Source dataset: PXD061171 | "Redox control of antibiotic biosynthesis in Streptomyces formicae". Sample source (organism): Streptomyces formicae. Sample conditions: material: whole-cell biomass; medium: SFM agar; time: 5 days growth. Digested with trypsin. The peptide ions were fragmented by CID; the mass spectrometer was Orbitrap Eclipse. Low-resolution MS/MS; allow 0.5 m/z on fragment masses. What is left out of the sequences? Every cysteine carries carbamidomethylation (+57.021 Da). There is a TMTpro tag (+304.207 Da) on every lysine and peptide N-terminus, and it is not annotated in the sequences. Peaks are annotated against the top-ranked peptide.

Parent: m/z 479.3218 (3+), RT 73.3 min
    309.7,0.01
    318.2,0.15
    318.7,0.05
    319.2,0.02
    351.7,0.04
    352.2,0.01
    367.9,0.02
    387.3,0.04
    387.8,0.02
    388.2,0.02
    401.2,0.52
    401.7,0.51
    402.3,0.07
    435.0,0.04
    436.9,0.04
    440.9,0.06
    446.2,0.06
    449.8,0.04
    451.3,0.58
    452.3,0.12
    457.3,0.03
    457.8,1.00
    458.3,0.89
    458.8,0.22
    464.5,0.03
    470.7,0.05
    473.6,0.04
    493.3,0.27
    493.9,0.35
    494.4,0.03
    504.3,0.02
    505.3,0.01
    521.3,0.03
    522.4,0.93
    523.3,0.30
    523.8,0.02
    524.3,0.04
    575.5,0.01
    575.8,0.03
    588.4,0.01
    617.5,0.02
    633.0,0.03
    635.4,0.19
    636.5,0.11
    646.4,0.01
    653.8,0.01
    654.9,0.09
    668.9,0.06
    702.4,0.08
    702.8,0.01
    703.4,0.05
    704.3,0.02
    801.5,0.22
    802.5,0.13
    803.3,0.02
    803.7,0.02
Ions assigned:
ion	m/z
y1 +K	451.3
y2 +A	522.4
y3 +I	635.4
y3²⁺	318.2
b4	702.4
b5 +V	801.5
b5²⁺	401.2
b6²⁺ +I	457.8
b7²⁺ +A	493.3
y3-H2O	617.5
y1 13C	452.3
y2 13C	523.3
b5 13C	802.5
Matches:
- IVANVIAK | 0.99
PTMs: only the fixed ones | Error: +1.1 ppm | Matched intensity: 58% | Bond coverage: 4 of 7 | Source protein: DNA topoisomerase (ATP-hydrolyzing) (KY5_5956, A0A291QHL7) | Protein positions: 406-413 | Precursor neutral mass: 1434.944 Da | Stretches of unproven order: I1-N4